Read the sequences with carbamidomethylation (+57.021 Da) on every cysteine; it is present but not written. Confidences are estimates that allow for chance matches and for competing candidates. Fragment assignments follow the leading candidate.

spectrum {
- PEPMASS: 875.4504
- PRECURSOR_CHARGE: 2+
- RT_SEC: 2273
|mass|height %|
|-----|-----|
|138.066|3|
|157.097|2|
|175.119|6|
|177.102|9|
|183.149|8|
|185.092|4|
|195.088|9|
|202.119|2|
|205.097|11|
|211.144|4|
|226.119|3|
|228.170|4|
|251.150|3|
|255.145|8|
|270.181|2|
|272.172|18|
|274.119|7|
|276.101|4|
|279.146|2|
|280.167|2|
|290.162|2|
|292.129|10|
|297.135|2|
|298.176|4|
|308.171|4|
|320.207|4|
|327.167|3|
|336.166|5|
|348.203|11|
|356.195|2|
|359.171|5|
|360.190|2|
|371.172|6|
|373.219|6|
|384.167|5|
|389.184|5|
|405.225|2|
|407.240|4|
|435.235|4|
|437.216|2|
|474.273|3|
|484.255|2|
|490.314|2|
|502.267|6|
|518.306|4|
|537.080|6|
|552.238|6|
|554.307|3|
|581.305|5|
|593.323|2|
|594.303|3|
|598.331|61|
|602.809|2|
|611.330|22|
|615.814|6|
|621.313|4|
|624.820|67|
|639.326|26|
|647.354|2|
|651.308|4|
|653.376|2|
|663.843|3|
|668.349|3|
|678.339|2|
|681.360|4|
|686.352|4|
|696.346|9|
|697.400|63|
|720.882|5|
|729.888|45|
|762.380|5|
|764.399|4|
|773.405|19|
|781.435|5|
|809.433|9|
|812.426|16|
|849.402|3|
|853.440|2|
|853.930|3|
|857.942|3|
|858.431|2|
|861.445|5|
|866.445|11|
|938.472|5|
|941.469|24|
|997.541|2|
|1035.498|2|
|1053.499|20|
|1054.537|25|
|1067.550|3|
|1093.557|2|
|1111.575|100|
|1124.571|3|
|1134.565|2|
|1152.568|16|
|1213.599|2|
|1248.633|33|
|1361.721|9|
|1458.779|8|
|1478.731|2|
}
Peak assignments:
175.119 y1 +R
272.172 y2 +P
373.219 y3 +T
598.331 y5 +PQ
697.400 y6 +V
812.426 y7 +D
941.469 y8 +E
1111.575 y10 +GL
1248.633 y11 +H
624.820 y11^2
1361.721 y12 +L
681.360 y12^2
1458.779 y13 +P
729.888 y13^2
773.405 y14^2 +S
205.097 b2 +GF
292.129 b3 +S
389.184 b4 +P
502.267 b5 +L
639.326 b6 +H
696.346 b7 +G
809.433 b8 +L
938.472 b9 +E
1053.499 b10 +D
1152.568 b11 +V
1478.731 b14 +PQT
255.145 y2-NH3
356.195 y3-NH3
581.305 y5-NH3
1093.557 y10-H2O
615.814 y11-H2O^2
720.882 y13-H2O^2
764.399 y14-H2O^2
274.119 b3-H2O
371.172 b4-H2O
484.255 b5-H2O
621.313 b6-H2O
678.339 b7-H2O
1035.498 b10-H2O
1134.565 b11-H2O
177.102 a2
474.273 a5
611.330 a6
668.349 a7
781.435 a8
1124.571 a11
866.445 precursor-H2O^2
157.097 int(SP-CO)
183.149 int(PL-CO)
185.092 int(SP)
195.088 int(HG)
211.144 int(PL)
226.119 int(PQ)
251.150 int(LH)
280.167 int(SPL-H2O)
298.176 int(SPL)
308.171 int(LHG)
327.167 int(PQT)
348.203 int(PLH)
405.225 int(PLHG)
435.235 int(SPLH)
437.216 int(HGLE)
518.306 int(PLHGL)
647.354 int(PLHGLE)
Assignment: GFSPLHGLEDVPQTPR
Confidence in the match: 0.99
Modifications: none; Chemical formula: C78H120N22O24; Cleavages seen: 13 of 15; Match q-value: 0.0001; Protein: Penicillin acylase family protein (MXAN_2906, Q1D8A6); Residues: 515-530; Organism: Myxococcus xanthus; Measured neutral mass: 1748.886 Da; Order not shown by the fragments: G1-F2, P12-Q13

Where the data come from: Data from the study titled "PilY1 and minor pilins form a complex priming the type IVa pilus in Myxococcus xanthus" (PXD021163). Taxonomy: Myxococcus xanthus DK 1622. Experimental condition: strain: DK1622 derivative. The peptides come from proteins digested with trypsin. Instrument: Q Exactive.